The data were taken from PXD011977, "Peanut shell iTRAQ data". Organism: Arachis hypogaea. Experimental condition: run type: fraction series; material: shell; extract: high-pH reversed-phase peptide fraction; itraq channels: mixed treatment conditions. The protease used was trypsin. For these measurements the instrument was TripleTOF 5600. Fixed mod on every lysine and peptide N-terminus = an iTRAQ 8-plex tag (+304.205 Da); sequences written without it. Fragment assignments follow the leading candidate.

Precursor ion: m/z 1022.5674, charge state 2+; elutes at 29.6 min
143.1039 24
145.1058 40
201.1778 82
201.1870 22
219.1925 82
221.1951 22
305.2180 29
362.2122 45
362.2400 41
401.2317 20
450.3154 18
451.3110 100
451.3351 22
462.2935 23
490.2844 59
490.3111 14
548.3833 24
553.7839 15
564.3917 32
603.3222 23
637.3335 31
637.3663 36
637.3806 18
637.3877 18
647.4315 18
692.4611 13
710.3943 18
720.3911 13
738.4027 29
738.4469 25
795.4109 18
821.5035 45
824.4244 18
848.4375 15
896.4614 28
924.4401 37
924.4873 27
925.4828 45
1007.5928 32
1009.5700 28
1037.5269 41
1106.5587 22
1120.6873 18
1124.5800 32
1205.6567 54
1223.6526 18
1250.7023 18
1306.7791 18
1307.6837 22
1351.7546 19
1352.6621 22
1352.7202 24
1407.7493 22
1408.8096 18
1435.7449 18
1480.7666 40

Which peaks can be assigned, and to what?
[(451.3110, "y1 +K"), (564.3917, "y2 +L"), (692.4611, "y3 +Q"), (821.5035, "y4 +E"), (1007.5928, "y6 +SV"), (1120.6873, "y7 +I"), (362.2400, "b1 +G"), (490.2844, "b3 +GA"), (637.3663, "b4 +F"), (738.4027, "b5 +T"), (924.4873, "b7 +GE"), (1124.5800, "b9 +IS"), (1223.6526, "b10 +V"), (1352.7202, "b11 +E"), (1480.7666, "b12 +Q"), (720.3911, "b5-H2O"), (1106.5587, "b9-H2O"), (1205.6567, "b10-H2O"), (462.2935, "a3")]

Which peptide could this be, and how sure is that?
- GGAFTGEISVEQLK [0.99]